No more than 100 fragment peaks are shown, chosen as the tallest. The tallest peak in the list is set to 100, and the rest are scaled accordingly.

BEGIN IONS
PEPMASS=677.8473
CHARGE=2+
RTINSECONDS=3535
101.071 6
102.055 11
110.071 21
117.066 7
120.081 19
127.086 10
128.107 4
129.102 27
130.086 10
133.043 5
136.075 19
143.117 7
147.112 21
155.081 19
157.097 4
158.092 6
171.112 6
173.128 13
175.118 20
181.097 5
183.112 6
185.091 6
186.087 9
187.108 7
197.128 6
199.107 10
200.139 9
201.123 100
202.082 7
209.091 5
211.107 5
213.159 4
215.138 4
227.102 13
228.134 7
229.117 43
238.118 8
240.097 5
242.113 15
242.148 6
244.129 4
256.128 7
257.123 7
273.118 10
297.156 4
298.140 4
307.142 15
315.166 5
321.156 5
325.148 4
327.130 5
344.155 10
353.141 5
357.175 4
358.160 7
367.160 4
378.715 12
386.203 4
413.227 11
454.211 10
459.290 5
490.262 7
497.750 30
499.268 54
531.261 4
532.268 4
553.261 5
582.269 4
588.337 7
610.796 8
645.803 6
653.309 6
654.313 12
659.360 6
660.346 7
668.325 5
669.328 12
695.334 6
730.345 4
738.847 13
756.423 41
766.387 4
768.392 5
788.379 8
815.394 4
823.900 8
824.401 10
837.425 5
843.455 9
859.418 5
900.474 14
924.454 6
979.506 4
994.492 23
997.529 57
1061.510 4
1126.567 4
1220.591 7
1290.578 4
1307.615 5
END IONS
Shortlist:
  DIEPGSPAEAAGLK (99%)
Bonds covered: 8 of 13 | Protein match: Na(+)/H(+) exchange regulatory cofactor NHE-RF3 (Pdzk1, Q9JIL4) | Species: Mus musculus
Marked peaks: [(147.11, "y1 +K"), (459.29, "y5"), (588.34, "y6 +E"), (756.42, "y8 +PA"), (378.72, "y8++"), (843.46, "y9 +S"), (900.47, "y10 +G"), (997.53, "y11 +P"), (499.27, "y11++"), (1126.57, "y12 +E"), (229.12, "b2 +DI"), (358.16, "b3 +E"), (129.10, "y1-H2O"), (130.09, "y1-NH3"), (413.23, "y9-H2O++"), (490.26, "y11-H2O++"), (211.11, "b2-H2O"), (201.12, "a2"), (669.33, "precursor-NH3++"), (238.12, "SPA-H2O internal"), (242.11, "PGS internal"), (242.15, "AGL internal"), (256.13, "SPA internal"), (298.14, "PAE internal"), (102.06, "imm E")]

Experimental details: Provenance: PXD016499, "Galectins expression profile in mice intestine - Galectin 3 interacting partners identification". The sample originates from Mus musculus. Conditions of this sample: strain: C57BL/6; material: jejunum enterocytes. Enzyme: trypsin. The spectra were recorded with HCD fragmentation.